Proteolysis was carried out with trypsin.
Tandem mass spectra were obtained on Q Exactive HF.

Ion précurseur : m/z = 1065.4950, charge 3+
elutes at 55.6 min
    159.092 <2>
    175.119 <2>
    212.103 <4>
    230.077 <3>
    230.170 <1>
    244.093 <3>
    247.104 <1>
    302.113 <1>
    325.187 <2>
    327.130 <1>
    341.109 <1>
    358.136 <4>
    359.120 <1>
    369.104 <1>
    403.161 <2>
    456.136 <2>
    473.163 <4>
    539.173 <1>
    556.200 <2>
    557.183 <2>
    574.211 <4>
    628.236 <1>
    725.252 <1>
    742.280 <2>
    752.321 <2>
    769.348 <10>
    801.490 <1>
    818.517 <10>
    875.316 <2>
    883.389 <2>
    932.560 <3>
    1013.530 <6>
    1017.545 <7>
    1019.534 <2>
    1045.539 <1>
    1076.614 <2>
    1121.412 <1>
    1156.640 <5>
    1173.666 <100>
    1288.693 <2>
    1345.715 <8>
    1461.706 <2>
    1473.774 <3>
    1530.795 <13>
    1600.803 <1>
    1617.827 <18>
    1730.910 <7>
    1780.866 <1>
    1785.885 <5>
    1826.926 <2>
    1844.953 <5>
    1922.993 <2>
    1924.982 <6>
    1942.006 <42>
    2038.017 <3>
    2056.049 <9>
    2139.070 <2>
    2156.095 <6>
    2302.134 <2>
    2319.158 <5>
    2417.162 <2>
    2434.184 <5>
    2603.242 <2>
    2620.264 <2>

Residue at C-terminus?
Residue: arginine (R).

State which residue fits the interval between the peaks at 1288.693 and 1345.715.
Difference 57.022, in line with glycine (G) (residue mass 57.021).

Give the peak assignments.
y1 +R at 175.119; y4 +PNK[TMTpro] at 818.517; y5 +N at 932.560; y7 +GS at 1076.614; y8 +P at 1173.666; y9 +D at 1288.693; y10 +G at 1345.715; y11 +Q at 1473.774; y12 +G at 1530.795; y13 +S at 1617.827; y14 +L at 1730.910; y15 +N at 1844.953; y16 +P at 1942.006; y17 +N at 2056.049; b2 +ND at 230.077; b3 +Q at 358.136; b4 +D at 473.163; b5 +T at 574.211; b7 +WD at 875.316; y4-NH3 at 801.490; y8-NH3 at 1156.640; y13-NH3 at 1600.803; y16-NH3 at 1924.982; y18-H2O at 2139.070; y19-H2O at 2302.134; y20-H2O at 2417.162; y21-H2O at 2603.242; b3-NH3 at 341.109; b4-NH3 at 456.136; b5-H2O at 556.200; b5-NH3 at 557.183; b6-H2O at 742.280; b9-H2O at 1121.412; int NP at 212.103; int DQ at 244.093; int WD at 302.113; int PNL at 325.187; int GDPG at 327.130; int DQD at 359.120; int DTW at 403.161; immonium W at 159.092

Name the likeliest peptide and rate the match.
NDQDTWDYTNPNLSGQGDPGSNPNK[TMTpro]R - confident

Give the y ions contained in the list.
y1, y4, y5, y7, y8, y9, y10, y11, y12, y13, y14, y15, y16 and y17.

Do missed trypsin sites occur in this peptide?
1, located after K25.